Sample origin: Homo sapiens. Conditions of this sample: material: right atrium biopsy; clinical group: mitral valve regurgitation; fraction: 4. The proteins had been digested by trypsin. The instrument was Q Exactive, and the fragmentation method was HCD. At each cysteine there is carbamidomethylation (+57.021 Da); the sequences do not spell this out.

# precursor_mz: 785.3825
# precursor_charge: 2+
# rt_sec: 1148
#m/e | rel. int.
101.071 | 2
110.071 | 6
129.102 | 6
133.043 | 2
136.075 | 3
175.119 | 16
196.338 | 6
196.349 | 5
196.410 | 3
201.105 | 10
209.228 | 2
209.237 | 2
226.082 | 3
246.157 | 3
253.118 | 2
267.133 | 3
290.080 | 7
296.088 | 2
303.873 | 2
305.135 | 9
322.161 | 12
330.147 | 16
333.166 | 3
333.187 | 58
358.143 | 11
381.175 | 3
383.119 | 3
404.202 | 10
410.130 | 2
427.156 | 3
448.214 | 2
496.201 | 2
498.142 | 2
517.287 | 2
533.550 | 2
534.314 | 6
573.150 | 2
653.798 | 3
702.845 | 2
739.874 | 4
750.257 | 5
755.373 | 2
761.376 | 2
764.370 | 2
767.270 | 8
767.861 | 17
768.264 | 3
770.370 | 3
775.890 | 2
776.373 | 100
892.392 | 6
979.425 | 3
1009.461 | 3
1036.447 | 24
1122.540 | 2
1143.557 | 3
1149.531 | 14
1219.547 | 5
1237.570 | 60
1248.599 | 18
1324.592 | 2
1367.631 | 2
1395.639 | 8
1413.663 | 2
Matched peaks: y1 175.119 | y2 246.157 | y3 333.187 | y4 448.214 | y8 892.392 | y9 979.425 | y10 1036.447 | y11 1149.531 | y12 1248.599 | b2 322.161 | b4 534.314 | b9 1009.461 | b10 1122.540 | b11 1237.570 | b12 1324.592 | b13 1395.639 | b2-NH3 305.135 | b3-NH3 404.202 | b4-NH3 517.287 | b12-H2O++ 653.798 | p-H2O++ 776.373 | H immonium 110.071 | C(cam) immonium 133.043
Sequence: [Formyl]-HRVIGSGCNLDSAR [strong]
Molecular formula: C62H104N24O22S
Mass error: +1.7 ppm
Share of listed intensity explained: 68%
Species: Homo sapiens
Observed mass: 1568.750 Da
Order not shown by the fragments: H1-R2, G7-N9